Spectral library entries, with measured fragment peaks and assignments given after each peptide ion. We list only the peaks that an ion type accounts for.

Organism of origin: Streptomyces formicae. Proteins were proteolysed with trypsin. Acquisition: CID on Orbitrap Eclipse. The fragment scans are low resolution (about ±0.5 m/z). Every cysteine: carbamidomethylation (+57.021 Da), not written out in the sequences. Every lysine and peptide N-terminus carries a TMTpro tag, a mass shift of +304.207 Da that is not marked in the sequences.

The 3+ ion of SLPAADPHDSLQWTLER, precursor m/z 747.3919
505.35;0.08 (b2)
602.37;0.07 (b3)
604.84;0.04 (b9^2+)
642.80;0.06 (y10^2+)
691.35;0.81 (y11^2+)
832.34;0.09 (y6)
833.33;0.04 (y6 isotope)
859.53;1.00 (b6)
860.49;0.50 (b6 isotope)
1032.56;0.05 (y8)
1033.48;0.07 (b16^2+)
1147.56;0.11 (y9)
Chance of being right: 99%

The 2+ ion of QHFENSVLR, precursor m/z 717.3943
433.26;0.28 (b1)
542.40;0.05 (a2)
570.27;0.12 (b2)
588.36;0.29 (y5)
630.39;0.06 (b8^2+)
689.51;0.22 (a3)
699.45;1.00 (b3-H2O)
708.43;0.36 (parent-H2O^2+)
846.52;0.16 (b4)
864.44;0.10 (y7)
1001.52;0.45 (y8)
1002.45;0.06 (y8 isotope)
1259.71;0.17 (b8)
Chance of being right: 98%

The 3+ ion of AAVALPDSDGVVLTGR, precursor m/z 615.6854
333.16;0.30 (y3)
446.32;0.45 (y4)
447.25;0.65 (b2)
448.29;0.22 (b2 isotope)
545.31;0.60 (y5)
546.37;0.70 (b3)
547.23;0.20 (b3 isotope)
558.78;1.00 (y11^2+)
601.56;0.16 (b10^2+)
651.31;0.40 (b11^2+)
730.50;1.00 (b5)
731.53;0.61 (b5 isotope)
807.92;0.32 (b14^2+)
1115.59;0.32 (y11)
Chance of being right: 99%

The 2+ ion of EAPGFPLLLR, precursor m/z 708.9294
406.25;0.08 (a1)
434.28;0.51 (b1)
505.30;0.42 (b2)
611.47;0.11 (y5)
659.44;0.39 (b4)
699.91;0.20 (parent-H2O^2+)
806.52;0.34 (b5)
912.58;0.57 (y8)
913.48;0.13 (y8 isotope)
983.69;1.00 (y9)
984.50;0.32 (y9 isotope)
1016.56;0.15 (b7)
1112.68;0.06 (b8-NH3)
1242.66;0.19 (b9)
Chance of being right: 99%

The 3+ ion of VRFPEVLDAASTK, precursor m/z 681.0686
451.32;0.53 (y1)
552.39;0.40 (y2)
630.80;1.00 (b8^2+)
639.37;0.63 (y3)
640.38;0.21 (y3 isotope)
666.84;0.57 (b9^2+)
675.41;0.27 (parent-H2O^3+)
701.91;0.45 (b10^2+)
707.35;0.80 (b3)
710.39;0.28 (y4)
745.53;0.30 (b11^2+)
781.48;0.55 (y5)
782.54;0.31 (y5 isotope)
786.44;0.17 (b4-H2O)
Chance of being right: 99%